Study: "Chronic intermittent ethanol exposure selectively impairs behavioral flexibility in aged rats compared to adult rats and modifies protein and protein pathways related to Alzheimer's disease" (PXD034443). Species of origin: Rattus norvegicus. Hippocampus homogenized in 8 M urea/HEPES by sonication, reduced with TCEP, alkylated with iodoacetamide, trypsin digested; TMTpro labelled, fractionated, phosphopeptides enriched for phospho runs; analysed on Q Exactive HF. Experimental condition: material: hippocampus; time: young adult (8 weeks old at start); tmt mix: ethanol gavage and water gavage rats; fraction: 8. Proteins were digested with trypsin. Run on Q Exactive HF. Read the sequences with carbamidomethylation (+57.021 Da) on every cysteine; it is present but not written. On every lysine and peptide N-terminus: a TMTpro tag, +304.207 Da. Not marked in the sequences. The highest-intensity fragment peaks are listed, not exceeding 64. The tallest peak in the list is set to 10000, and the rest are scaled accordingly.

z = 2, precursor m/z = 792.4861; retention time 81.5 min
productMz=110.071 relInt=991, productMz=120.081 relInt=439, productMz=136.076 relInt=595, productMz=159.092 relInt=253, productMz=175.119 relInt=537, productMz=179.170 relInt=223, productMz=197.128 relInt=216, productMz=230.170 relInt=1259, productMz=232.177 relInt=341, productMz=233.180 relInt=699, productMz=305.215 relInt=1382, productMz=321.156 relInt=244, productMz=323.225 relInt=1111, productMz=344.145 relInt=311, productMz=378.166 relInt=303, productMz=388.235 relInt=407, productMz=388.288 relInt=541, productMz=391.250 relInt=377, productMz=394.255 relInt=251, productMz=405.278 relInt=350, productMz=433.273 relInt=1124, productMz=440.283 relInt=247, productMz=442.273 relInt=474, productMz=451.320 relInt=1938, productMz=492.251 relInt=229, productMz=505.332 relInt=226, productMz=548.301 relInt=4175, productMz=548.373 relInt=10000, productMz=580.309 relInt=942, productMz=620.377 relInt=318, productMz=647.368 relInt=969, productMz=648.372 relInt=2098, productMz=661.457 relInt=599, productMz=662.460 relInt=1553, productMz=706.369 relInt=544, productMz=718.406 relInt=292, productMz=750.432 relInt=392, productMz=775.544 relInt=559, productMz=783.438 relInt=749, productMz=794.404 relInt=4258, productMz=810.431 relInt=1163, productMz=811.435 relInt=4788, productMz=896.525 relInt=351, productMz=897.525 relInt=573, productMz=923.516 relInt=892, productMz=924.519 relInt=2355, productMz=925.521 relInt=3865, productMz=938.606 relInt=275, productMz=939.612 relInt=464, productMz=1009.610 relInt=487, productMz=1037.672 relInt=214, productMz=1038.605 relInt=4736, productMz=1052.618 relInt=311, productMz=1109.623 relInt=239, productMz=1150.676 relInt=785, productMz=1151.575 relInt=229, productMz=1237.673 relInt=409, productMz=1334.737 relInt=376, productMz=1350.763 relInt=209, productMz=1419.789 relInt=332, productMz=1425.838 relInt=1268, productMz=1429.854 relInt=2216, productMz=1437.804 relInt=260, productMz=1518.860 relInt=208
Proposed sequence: QDVYLLPK (0.99)
Mods: only the fixed ones | Molecular formula: C62[13C]14H124N12[15N]4O19 | Mass error: -0.2 ppm
Peak assignments: 451.320 = y1, 548.373 = y2, 661.457 = y3, 433.273 = b1, 548.301 = b2, 647.368 = b3, 810.431 = b4, 923.516 = b5, 405.278 = a1, 378.166 = int(DVY), 136.076 = imm. Y, 305.215 = cleaved tag